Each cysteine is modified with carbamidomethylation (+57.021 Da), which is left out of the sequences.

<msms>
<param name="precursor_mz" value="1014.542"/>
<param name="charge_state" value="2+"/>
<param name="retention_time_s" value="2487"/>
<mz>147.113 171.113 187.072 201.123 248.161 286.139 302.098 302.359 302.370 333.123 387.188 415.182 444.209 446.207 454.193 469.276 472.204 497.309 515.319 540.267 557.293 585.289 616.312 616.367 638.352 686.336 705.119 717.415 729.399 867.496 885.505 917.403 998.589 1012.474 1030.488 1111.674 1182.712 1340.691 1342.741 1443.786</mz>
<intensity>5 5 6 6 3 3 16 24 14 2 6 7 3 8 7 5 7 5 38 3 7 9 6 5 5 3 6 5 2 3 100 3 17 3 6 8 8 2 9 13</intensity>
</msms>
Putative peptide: GEDIGITCALIPATTPGITK
Match confidence: very high
Not ruled out: none in contention
Calculated mass: 2027.0609 Da
Share of listed intensity explained: 81%
Backbone bonds with an ion: 15 of 19
Measured neutral mass: 2027.069 Da
Annotated peaks:
147.113,y(1)
171.113,internal-IG
187.072,b(2)
248.161,y(2)
286.139,internal-DIG
302.098,b(3)
333.123,internal-TCA
387.188,a(4)
415.182,b(4)
444.209,a(5)
446.207,internal-ITCA
454.193,b(5)-H2O
472.204,b(5)
497.309,y(5)-H2O
515.319,y(5)
557.293,a(6)
585.289,b(6)
616.367,y(6)
686.336,b(7)
717.415,y(7)
867.496,y(9)-H2O
885.505,y(9)
917.403,b(9)
998.589,y(10)
1012.474,b(10)-H2O
1030.488,b(10)
1111.674,y(11)
1182.712,y(12)
1342.741,y(13)
1443.786,y(14)

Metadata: Organism: Legionella pneumophila. The enzyme used for digestion was trypsin. The fragmentation method was HCD, and the measurements were made on Q Exactive.